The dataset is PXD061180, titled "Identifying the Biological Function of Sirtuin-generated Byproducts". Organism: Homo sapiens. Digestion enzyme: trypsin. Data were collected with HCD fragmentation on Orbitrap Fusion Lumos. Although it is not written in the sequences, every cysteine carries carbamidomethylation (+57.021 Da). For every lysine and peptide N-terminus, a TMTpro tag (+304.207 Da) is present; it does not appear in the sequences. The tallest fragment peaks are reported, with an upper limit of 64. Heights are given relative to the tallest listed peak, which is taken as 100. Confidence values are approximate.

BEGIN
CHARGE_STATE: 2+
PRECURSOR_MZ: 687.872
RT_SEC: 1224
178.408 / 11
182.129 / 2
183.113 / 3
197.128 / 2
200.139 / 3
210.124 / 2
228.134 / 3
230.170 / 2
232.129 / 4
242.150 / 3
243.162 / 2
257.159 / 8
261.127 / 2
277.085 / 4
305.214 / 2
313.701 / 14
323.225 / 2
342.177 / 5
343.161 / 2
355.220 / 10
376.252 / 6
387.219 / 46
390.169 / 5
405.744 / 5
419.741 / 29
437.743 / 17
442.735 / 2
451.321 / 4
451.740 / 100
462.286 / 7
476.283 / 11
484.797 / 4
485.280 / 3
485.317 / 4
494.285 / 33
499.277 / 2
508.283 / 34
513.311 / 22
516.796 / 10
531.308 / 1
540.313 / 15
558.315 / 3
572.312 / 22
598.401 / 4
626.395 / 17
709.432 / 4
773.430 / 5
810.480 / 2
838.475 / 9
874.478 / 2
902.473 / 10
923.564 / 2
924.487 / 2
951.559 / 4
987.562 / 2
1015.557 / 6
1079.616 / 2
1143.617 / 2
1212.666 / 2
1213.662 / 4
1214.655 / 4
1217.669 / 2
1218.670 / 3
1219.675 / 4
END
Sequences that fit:
  AHLM[+15.9949]EIQVN, 99%
PTMs: oxidation on M4 | Elemental formula: C53[13C]7H100N14[15N]2O18S | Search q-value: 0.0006 | From protein: Large ribosomal subunit protein uL3 (RPL3, P39023) | Neutral mass: 1373.729 Da | Termini: one end was not made by the enzyme
Ions assigned: 200.139 internal-QV-CO; 228.134 internal-QV; 232.129 y2; 242.150 internal-IQ; 261.127 internal-LM[+15.9949]; 277.085 internal-M[+15.9949]E; 305.214 tag ion; 342.177 y3-H2O; 343.161 y3-NH3; 376.252 b1; 387.219 b4(2+); 390.169 internal-LM[+15.9949]E; 442.735 b5-H2O(2+); 451.740 b5(2+); 485.317 a2; 499.277 b6-H2O(2+); 508.283 b6(2+); 513.311 b2; 572.312 b7(2+); 598.401 a3; 626.395 b3; 709.432 b4-CH4SO; 773.430 b4; 838.475 b5-CH4SO; 874.478 a5; 902.473 b5; 951.559 b6-CH4SO; 987.562 a6; 1015.557 b6; 1079.616 b7-CH4SO; 1143.617 b7